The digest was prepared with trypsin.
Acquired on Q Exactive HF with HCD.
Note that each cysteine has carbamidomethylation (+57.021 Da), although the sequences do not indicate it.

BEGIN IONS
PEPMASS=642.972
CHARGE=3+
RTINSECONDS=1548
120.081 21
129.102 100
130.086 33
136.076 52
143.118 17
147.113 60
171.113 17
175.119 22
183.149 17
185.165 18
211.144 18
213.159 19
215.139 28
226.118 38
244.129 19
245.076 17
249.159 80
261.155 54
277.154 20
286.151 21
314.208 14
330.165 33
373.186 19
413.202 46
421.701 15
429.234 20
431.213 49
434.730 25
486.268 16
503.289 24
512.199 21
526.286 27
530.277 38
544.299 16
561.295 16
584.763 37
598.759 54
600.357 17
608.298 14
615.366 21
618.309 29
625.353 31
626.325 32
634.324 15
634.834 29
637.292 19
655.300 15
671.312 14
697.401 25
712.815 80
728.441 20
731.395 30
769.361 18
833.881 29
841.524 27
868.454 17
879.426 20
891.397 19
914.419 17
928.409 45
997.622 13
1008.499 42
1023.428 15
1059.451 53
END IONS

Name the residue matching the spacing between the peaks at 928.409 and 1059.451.
The distance between the peaks is 131.042, which fits the residue mass of methionine (M), 131.040.

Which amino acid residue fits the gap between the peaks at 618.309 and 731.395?
Here the gap is 113.086, a match for leucine or isoleucine (L/I) with its residue mass of 113.084.

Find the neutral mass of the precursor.
(m/z − 1.00728) × 3 = 1925.894 Da.

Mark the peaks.
147.11 y1 +K, 261.16 y2 +N, 503.29 y4 +LE, 618.31 y5 +D, 731.40 y6 +I, 868.45 y7 +H, 434.73 y7^2, 914.42 y15^2, 171.11 b2 +VA, 671.31 b6, 928.41 b8 +QE, 1059.45 b9 +M, 598.76 b10^2 +H, 655.30 b11^2 +I, 712.82 b12^2 +D, 769.36 b13^2 +L, 833.88 b14^2 +E, 129.10 y1-H2O, 130.09 y1-NH3, 244.13 y2-NH3, 143.12 a2, 637.29 parent-NH3^3

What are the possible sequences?
1) VANDRDQEMHIDLENK (99%)

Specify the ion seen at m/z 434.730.
Assignment for m/z 434.730: y7^2, i.e. the last 7 residues (HIDLENK), charge 2+.

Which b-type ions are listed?
b2, b6, b8, b9, b10, b11, b12, b13 and b14.

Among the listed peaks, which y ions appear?
y1, y2, y4, y5, y6, y7 and y15.